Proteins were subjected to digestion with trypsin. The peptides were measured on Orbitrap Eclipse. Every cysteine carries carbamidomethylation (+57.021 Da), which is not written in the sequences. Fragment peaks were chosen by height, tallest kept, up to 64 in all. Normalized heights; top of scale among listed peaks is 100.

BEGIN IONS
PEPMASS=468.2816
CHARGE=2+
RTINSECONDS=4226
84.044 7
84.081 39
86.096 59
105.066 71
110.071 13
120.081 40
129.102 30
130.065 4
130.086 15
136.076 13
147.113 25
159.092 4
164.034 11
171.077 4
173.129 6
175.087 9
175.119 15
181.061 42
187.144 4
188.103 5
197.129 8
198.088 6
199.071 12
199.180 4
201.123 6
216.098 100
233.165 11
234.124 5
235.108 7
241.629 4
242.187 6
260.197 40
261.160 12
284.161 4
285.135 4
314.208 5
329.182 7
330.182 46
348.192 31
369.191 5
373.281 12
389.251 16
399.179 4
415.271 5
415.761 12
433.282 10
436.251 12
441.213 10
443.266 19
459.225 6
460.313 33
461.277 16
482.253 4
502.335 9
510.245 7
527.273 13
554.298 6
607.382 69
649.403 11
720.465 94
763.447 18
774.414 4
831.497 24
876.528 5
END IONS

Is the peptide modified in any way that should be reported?
None.

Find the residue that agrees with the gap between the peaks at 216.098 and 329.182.
gap=113.084; residue=leucine or isoleucine (L/I); residue mass=113.084

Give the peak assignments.
147.113: y1 | 260.197: y2 | 373.281: y3 | 460.313: y4 | 607.382: y5 | 720.465: y6 | 216.098: b2 | 329.182: b3 | 129.102: y1-H2O | 130.086: y1-NH3 | 242.187: y2-H2O | 831.497: y7-NH3 | 415.761: y7-H2O^2 | 198.088: b2-H2O | 199.071: b2-NH3 | 459.225: b4-NH3 | 188.103: a2 | 173.129: int SI-CO | 201.123: int SI | 233.165: int IF-CO | 235.108: int FS | 261.160: int IF | 314.208: int SIL | 330.182: int IFS-H2O | 348.192: int IFS | 461.277: int IFSI | 84.044: imm(Q-NH3) | 84.081: imm(K-NH3) | 86.096: imm(L/I) | 120.081: imm(F)

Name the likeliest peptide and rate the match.
1. SQIFSILK: firm